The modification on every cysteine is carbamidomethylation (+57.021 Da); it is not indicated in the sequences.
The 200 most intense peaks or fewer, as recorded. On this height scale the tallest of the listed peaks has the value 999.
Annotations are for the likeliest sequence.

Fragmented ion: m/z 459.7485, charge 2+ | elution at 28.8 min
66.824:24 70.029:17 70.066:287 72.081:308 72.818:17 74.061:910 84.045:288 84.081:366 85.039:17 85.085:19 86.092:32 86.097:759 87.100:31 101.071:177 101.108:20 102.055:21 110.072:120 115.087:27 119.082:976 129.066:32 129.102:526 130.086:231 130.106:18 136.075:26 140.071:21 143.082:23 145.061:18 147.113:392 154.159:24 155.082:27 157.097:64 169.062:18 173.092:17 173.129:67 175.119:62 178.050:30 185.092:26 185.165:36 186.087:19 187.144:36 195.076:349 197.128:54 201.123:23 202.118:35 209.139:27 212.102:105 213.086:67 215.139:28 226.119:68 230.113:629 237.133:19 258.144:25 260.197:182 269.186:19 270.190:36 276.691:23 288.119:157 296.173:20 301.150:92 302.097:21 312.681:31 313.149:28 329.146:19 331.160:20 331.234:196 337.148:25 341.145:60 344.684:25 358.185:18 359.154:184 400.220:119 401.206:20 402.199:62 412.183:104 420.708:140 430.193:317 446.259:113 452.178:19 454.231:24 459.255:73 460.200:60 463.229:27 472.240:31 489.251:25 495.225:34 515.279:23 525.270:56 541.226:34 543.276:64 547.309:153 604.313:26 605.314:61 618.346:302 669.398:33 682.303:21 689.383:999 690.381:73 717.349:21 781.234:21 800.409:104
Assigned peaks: 74.061 -> a1, 84.045 -> imm(Q-NH3), 84.081 -> imm(K-NH3), 85.085 -> imm(K-NH3) isotope, 86.097 -> imm(L/I), 87.100 -> imm(L/I) isotope, 101.071 -> imm(Q), 101.108 -> imm(K), 115.087 -> int AA-CO, 129.102 -> y1-H2O, 130.086 -> y1-NH3, 130.106 -> y1-H2O isotope, 143.082 -> int AA, 147.113 -> y1, 155.082 -> int AT-H2O, 173.092 -> int AT, 202.118 -> a2, 212.102 -> b2-H2O, 213.086 -> b2-NH3, 230.113 -> b2, 260.197 -> y2, 288.119 -> int ATD, 301.150 -> b3, 331.234 -> y3, 359.154 -> int AATD, 400.220 -> y8-H2O++, 401.206 -> int TDAI, 446.259 -> y4, 547.309 -> y5, 618.346 -> y6, 689.383 -> y7, 690.381 -> y7 isotope, 800.409 -> y8-NH3
Sequence: TQAATDAIK
Estimated confidence: high
Elemental formula: C38H67N11O15 | Calculated mass: 917.4818 Da | Precursor mass error: +0.7 ppm | Intensity explained: 62% | Cleavages seen: 7 of 8 | Protein match: Ribonucleoside-diphosphate reductase (PBANKA_0611600, A0A509AGN9) | Position in protein: 782-790 | Taxon: Plasmodium berghei | Neutral mass: 917.482 Da | Order taken from the database: T1-Q2

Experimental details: The proteins were cleaved with trypsin. Instrument: Q Exactive Plus.